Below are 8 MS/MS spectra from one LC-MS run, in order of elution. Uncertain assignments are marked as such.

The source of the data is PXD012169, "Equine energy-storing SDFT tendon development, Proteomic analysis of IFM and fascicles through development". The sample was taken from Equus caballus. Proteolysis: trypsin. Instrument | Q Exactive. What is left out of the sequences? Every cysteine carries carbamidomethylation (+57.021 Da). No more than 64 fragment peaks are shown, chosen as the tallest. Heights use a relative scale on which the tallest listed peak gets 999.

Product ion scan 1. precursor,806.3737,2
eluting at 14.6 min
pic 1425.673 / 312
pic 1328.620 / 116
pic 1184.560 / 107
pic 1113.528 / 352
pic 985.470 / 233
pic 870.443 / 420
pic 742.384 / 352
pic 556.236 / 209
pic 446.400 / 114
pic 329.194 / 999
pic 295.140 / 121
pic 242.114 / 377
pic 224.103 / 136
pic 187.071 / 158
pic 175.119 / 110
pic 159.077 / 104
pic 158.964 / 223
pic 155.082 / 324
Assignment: GEPGSAGADGAP[Oxidation]GKDGPR [70%]
Observed mass: 1610.733 Da
Labelled peaks: 155.082: internal-PG, 159.077: a2, 175.119: y1, 187.071: b2, 224.103: internal-PGS-18, 242.114: internal-PGS, 329.194: y3, 556.236: b7, 742.384: y7, 870.443: y9, 985.470: y10, 1113.528: y12, 1184.560: y13, 1328.620: y15, 1425.673: y16

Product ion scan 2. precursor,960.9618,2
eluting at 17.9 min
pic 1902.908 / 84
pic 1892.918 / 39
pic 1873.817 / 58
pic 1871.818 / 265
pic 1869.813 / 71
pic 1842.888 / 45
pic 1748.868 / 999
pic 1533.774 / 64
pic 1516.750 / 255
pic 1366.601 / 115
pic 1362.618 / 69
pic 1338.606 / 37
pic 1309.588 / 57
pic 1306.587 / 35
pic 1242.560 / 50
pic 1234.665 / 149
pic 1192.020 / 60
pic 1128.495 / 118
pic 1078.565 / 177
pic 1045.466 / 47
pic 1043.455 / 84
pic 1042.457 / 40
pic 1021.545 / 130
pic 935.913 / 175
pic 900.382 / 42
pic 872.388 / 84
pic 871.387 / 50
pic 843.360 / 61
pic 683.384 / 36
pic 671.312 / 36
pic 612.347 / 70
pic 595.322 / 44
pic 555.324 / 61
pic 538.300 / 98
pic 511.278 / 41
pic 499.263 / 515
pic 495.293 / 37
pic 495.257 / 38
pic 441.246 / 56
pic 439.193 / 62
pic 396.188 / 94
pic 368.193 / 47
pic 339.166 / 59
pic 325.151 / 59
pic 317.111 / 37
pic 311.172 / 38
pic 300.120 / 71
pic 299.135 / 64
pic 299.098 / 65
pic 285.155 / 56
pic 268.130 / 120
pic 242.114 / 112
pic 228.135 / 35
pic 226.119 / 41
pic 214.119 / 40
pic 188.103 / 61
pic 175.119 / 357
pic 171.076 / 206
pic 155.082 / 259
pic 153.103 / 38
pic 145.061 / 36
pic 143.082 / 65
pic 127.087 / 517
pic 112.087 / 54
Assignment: GDSGAP[Oxidation]GERGPP[Oxidation]GAAGPP[Oxidation]GLR [70%]
Observed mass: 1919.909 Da
Labelled peaks: 112.087: imm(R-17), 127.087: internal-GP-28, 143.082: internal-AA, 145.061: a2, 155.082: internal-GP, 171.076: internal-P[Oxidation]G, 175.119: y1, 226.119: internal-AGP, 242.114: internal-GAP[Oxidation], 268.130: internal-GPP[Oxidation], 299.098: b4-18, 299.135: internal-GAP[Oxidation]G, 300.120: internal-P[Oxidation]GE, 317.111: b4, 325.151: internal-GPP[Oxidation]G, 339.166: internal-PP[Oxidation]GA, 441.246: y4-17, 511.278: y11^2, 538.300: y5-17, 555.324: y5, 595.322: y6-17, 612.347: y6, 683.384: y7, 843.360: b9, 872.388: a10, 900.382: b10, 1021.545: y11, 1078.565: y12, 1234.665: y13, 1309.588: b15, 1338.606: a16, 1366.601: b16, 1516.750: y16-17, 1533.774: y16, 1748.868: y19

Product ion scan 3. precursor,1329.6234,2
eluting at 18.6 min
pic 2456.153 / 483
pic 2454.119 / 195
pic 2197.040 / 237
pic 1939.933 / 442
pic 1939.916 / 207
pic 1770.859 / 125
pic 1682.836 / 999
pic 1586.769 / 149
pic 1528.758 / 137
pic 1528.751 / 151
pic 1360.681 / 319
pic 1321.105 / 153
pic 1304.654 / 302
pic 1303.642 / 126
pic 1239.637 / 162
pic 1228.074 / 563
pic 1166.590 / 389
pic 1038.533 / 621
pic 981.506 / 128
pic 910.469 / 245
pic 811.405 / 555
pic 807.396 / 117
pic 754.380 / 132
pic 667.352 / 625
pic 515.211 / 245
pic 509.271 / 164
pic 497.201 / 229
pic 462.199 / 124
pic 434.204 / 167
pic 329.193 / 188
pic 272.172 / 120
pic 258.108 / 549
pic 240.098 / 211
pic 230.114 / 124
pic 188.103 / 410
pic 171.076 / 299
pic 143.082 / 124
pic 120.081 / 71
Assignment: GFP[Oxidation]GSP[Oxidation]GSP[Oxidation]GSPGPAGHQGAVGSP[Oxidation]GPAGPR [65%]
Observed mass: 2657.232 Da
Labelled peaks: 120.081: imm(F), 143.082: internal-P[Oxidation]G-28, 171.076: internal-P[Oxidation]G, 240.098: internal-P[Oxidation]GS-18, 258.108: internal-P[Oxidation]GS, 272.172: y2, 329.193: y3, 434.204: a5, 462.199: b5, 515.211: internal-P[Oxidation]GSP[Oxidation]GS, 667.352: y7, 754.380: y8, 811.405: y9, 910.469: y10, 981.506: y11, 1038.533: y12, 1166.590: y13, 1303.642: y14, 1321.105: p-17^2, 1360.681: y15, 1528.758: y17, 1682.836: y19, 1939.933: y22, 2197.040: y25, 2454.119: y28

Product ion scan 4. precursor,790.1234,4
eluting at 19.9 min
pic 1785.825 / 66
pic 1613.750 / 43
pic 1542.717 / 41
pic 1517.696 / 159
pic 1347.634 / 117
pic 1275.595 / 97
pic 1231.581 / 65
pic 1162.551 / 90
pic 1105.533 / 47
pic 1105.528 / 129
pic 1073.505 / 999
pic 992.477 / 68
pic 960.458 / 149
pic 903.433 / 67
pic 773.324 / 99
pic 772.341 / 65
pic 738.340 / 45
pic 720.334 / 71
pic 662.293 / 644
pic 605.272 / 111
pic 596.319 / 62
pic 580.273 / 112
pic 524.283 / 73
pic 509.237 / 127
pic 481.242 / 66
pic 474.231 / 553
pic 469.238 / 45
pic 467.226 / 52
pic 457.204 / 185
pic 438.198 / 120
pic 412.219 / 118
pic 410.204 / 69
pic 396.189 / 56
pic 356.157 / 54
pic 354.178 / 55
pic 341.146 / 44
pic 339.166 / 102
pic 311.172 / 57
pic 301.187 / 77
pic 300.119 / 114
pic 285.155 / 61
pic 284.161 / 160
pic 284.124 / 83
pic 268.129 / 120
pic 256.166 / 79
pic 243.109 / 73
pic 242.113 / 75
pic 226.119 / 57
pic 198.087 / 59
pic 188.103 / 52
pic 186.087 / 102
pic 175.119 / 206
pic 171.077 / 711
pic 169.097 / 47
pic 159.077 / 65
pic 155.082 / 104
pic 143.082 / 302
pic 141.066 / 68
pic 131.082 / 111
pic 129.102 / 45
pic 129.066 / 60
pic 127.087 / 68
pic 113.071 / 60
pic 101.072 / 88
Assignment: GGAGP[Oxidation]P[Oxidation]GPEGGKGPAGAP[Oxidation]GPP[Oxidation]GAAGTP[Oxidation]GLQGMP[Oxidation]GER [35%]
Observed mass: 3156.464 Da
Labelled peaks: 101.072: imm(Q), 127.087: internal-GP-28, 129.066: internal-GA, 131.082: internal-GT-28, 141.066: internal-GT-18, 143.082: internal-AA, 155.082: internal-GP, 159.077: internal-GT, 169.097: internal-PA, 171.077: internal-GP[Oxidation], 175.119: y1, 186.087: b3, 226.119: internal-GPA, 242.113: internal-AGP[Oxidation], 243.109: b4, 268.129: internal-P[Oxidation]GP, 284.124: internal-GP[Oxidation]P[Oxidation], 284.161: internal-P[Oxidation]GL, 300.119: internal-P[Oxidation]GE, 339.166: internal-AP[Oxidation]GP, 341.146: internal-GP[Oxidation]P[Oxidation]G, 356.157: b5, 410.204: internal-PAGAP[Oxidation], 412.219: internal-P[Oxidation]GLQ, 438.198: internal-P[Oxidation]GPP[Oxidation]G, 457.204: y4-17, 467.226: internal-PAGAP[Oxidation]G, 469.238: internal-PEGGK, 474.231: y4, 509.237: internal-P[Oxidation]GPP[Oxidation]GA, 605.272: y5, 662.293: y6, 772.341: y7-18, 773.324: y7-17, 903.433: y8, 960.458: y9, 1073.505: y10, 1231.581: y12, 1347.634: b17, 1517.696: b19

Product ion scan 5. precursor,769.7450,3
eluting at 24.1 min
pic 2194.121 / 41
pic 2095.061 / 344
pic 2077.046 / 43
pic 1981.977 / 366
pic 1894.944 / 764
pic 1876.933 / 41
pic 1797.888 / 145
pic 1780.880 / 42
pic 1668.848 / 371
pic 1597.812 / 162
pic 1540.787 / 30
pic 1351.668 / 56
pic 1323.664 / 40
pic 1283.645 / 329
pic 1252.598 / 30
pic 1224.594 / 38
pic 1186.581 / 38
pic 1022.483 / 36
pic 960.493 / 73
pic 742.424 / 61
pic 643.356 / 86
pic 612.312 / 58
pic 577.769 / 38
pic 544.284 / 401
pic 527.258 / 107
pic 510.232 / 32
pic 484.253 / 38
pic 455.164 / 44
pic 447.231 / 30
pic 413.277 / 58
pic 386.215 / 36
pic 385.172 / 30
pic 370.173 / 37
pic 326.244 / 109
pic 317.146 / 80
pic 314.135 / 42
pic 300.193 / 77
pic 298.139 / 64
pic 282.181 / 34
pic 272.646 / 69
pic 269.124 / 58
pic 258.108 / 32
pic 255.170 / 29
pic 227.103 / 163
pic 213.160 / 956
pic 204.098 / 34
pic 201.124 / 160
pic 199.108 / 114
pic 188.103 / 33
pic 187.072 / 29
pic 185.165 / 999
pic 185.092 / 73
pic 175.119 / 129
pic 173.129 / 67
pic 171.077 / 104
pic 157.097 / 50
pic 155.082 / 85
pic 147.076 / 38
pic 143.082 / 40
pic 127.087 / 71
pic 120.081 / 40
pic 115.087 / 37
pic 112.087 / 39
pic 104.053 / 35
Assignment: IVLSPEAGTRPPESMVVPGNTR [75%]
Observed mass: 2306.213 Da
Labelled peaks: 104.053: imm(M), 112.087: imm(R-17), 127.087: internal-PG-28, 155.082: internal-PG, 157.097: internal-SP-28, 173.129: internal-LS-28, 175.119: y1, 185.092: internal-SP, 185.165: a2, 199.108: internal-PE-28, 201.124: internal-LS, 213.160: b2, 227.103: internal-PE, 258.108: internal-EAG, 269.124: internal-PGN, 272.646: y5^2, 282.181: internal-VLS-18, 298.139: internal-PEA, 300.193: internal-VLS, 314.135: internal-SPE, 326.244: b3, 370.173: internal-PGNT, 385.172: internal-SPEA, 386.215: internal-AGTR, 413.277: b4, 447.231: y4, 527.258: y5-17, 544.284: y5, 612.312: internal-PEAGTR, 643.356: y6, 742.424: y7, 960.493: y9, 1186.581: y11, 1283.645: y12, 1540.787: y14, 1597.812: y15, 1668.848: y16, 1780.880: y17-17, 1797.888: y17, 1876.933: y18-18, 1894.944: y18, 1981.977: y19, 2077.046: y20-18, 2095.061: y20, 2194.121: y21

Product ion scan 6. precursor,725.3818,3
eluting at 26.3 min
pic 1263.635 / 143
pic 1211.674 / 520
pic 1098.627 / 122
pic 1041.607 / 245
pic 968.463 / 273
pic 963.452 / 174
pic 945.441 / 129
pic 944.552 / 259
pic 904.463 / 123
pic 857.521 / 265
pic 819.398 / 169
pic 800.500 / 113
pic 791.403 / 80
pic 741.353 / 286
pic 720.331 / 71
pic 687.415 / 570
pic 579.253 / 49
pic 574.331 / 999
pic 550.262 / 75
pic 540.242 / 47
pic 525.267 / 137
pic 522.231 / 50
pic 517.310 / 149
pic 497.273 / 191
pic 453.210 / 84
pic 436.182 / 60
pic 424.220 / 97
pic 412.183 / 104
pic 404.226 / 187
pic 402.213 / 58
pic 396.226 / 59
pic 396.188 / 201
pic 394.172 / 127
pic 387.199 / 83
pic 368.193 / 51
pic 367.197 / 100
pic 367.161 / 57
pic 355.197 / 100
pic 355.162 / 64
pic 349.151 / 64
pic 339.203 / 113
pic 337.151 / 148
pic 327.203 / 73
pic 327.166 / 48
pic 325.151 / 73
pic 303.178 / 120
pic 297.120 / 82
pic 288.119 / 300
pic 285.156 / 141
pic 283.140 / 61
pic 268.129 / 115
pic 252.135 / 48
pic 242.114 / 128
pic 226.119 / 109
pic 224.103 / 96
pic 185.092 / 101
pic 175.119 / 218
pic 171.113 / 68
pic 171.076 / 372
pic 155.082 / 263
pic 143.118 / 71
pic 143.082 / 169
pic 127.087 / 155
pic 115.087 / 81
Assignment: GSP[Oxidation]GPQGPP[Oxidation]GVP[Oxidation]GPSGLIGITGAR [65%]; alternatively GSPGP[Oxidation]QGPP[Oxidation]GVP[Oxidation]GPSGLIGITGAR [5%]
Observed mass: 2173.124 Da
Labelled peaks (best match): 127.087: internal-GP-28, 143.082: internal-P[Oxidation]G-28, 143.118: internal-GL-28, 155.082: internal-GP, 171.076: internal-P[Oxidation]G, 171.113: internal-GL, 175.119: y1, 185.092: internal-PS, 224.103: internal-GPS-18, 226.119: internal-PQ, 242.114: internal-GPS, 268.129: internal-P[Oxidation]GP, 283.140: internal-GPQ, 297.120: b4-18, 303.178: y3, 325.151: internal-GPP[Oxidation]G, 327.166: internal-GVP[Oxidation]G, 355.162: internal-SP[Oxidation]GP, 355.197: internal-PSGL, 367.197: internal-PP[Oxidation]GV, 387.199: y4-17, 394.172: b5-18, 396.188: internal-P[Oxidation]GPQ, 404.226: y4, 412.183: b5, 453.210: internal-P[Oxidation]GPQG, 517.310: y5, 522.231: b6-18, 525.267: internal-P[Oxidation]GPSGL, 540.242: b6, 550.262: internal-P[Oxidation]GPQGP, 574.331: y6, 579.253: b7-18, 687.415: y7, 800.500: y8, 857.521: y9, 944.552: y10, 945.441: b11-18, 963.452: b11, 1041.607: y11, 1098.627: y12, 1211.674: y13

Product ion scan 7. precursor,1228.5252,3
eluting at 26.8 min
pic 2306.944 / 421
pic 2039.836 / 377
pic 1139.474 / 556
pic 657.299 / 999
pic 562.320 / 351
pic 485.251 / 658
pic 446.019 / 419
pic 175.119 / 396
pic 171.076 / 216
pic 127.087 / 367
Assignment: no confident match
Observed mass: 3682.554 Da

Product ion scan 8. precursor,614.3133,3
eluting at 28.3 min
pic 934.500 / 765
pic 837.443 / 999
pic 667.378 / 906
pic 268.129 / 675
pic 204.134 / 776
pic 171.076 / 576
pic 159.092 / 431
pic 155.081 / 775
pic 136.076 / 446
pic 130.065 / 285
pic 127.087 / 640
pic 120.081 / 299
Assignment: VGPP[Oxidation]GPSGNAGPP[Oxidation]GPP[Oxidation]GPVGK [30%]
Observed mass: 1839.918 Da
Labelled peaks: 127.087: internal-GP-28, 155.081: internal-GP, 171.076: internal-P[Oxidation]G, 204.134: y2, 268.129: internal-GPP[Oxidation], 667.378: y7, 837.443: y9, 934.500: y10